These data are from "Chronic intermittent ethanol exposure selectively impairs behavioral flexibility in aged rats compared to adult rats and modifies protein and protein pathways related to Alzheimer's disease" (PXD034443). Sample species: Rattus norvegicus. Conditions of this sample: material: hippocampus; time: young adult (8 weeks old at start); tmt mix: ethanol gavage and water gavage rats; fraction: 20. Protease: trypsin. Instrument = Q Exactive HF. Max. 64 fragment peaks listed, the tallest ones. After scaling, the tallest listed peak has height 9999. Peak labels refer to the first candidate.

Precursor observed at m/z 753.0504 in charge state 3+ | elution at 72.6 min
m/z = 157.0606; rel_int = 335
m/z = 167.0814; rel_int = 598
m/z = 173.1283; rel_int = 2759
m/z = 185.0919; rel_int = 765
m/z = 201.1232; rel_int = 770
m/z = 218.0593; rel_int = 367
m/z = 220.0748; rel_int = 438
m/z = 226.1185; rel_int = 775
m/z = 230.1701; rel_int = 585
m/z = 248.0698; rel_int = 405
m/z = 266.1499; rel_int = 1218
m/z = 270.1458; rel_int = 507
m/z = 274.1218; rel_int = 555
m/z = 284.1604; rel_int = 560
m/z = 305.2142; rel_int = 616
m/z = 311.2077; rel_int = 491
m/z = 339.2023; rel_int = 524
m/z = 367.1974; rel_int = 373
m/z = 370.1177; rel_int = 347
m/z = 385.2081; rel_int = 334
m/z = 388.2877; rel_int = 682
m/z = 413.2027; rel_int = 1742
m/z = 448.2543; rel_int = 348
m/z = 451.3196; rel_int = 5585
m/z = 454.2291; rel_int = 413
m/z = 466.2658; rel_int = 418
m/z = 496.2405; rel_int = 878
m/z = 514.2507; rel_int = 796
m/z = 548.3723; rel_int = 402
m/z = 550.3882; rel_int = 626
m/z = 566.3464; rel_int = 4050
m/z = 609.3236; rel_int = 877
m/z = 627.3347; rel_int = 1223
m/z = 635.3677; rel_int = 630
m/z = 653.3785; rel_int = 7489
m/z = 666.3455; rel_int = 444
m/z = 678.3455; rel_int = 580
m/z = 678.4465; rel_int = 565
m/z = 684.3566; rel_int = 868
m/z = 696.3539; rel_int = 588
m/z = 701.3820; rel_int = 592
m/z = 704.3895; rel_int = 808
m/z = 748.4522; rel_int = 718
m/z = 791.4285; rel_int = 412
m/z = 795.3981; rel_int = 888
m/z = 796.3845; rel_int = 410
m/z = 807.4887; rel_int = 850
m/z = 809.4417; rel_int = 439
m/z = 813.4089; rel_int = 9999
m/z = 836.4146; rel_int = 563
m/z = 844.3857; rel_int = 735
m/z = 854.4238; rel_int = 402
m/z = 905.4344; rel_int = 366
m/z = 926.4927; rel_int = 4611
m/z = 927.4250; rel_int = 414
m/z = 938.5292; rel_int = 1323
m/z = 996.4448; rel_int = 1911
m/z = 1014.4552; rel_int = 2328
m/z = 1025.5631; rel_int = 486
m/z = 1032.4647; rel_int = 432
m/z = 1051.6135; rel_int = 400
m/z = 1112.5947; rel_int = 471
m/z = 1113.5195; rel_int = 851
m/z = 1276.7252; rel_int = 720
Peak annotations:
y1+ 451.3196
y2+ 566.3464
y3+ 653.3785
y4+ 813.4089
y5+ 926.4927
y6+ 1025.5631
y7+ 1112.5947
b2+ 201.1232
b4+ 385.2081
y3-H2O+ 635.3677
y4-H2O+ 795.3981
y4-NH3+ 796.3845
b4-H2O+ 367.1974
b5-H2O+ 466.2658
b7-H2O+ 696.3539
b8-H2O+ 809.4417
a2+ 173.1283
internal PS-H2O 167.0814
internal PS 185.0919
internal GC(cam) 218.0593
internal C(cam)S-CO 220.0748
internal C(cam)S 248.0698
internal PSV-H2O 266.1499
internal IC(cam) 274.1218
internal PSV 284.1604
internal PSVE 413.2027
internal PSVET 514.2507
internal PSVETL 627.3347
whole tag 305.2142
Suggested sequence: SLPSVETLGC(cam)TSVIC(cam)SDK(tmtpro)
Est. probability: 0.99
Calculated monoisotopic mass: 2256.1302 Da
Intensity explained: 67%
Bond coverage: 9 of 17
Stretches of unproven order: S1-L2, P3-S4, V5-T11